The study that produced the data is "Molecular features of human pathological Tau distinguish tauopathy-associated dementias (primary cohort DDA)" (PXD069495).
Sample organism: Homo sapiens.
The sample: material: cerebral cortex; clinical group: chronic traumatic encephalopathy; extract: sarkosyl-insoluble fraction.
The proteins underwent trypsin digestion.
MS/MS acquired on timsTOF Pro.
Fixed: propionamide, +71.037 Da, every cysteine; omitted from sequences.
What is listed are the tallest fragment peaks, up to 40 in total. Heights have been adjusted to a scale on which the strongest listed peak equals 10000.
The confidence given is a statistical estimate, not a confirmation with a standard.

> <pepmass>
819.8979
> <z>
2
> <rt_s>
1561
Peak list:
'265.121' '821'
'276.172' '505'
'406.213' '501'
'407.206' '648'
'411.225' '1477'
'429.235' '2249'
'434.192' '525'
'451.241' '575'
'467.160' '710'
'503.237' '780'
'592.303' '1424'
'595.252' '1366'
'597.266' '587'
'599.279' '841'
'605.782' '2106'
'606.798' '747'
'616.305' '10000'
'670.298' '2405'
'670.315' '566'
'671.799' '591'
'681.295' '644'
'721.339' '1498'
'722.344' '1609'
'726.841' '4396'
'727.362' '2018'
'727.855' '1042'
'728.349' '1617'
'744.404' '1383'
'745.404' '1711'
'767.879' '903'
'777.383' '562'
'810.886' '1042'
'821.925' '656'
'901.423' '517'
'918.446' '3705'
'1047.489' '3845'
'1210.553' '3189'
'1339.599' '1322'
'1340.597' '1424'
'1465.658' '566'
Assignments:
616.305	y5
744.404	y6
918.446	y7
1047.489	y8
1210.553	y9
605.782	y9²⁺
1339.599	y10
670.298	y10²⁺
726.841	y11²⁺
429.235	b4
592.303	b5
721.339	b6
599.279	y5-NH3
901.423	y7-NH3
597.266	y9-NH3²⁺
411.225	b4-H2O
503.237	b8-H2O²⁺
810.886	p-H2O²⁺
467.160	int YEC
595.252	int YECK
1340.597	y10 isotope
Proposed peptide: SVIEYECKPNETR
Conf.: 99%
Next best: none
Modified residues: only the fixed ones; Molecular formula: C69H111N19O25S; Error: +5.7 ppm; Explained intensity: 73%; Bonds covered: 7 of 12; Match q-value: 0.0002; From protein: CB1 cannabinoid receptor-interacting protein 1 (CNRIP1, Q96F85); Protein's organism: Homo sapiens; Neutral mass: 1637.781 Da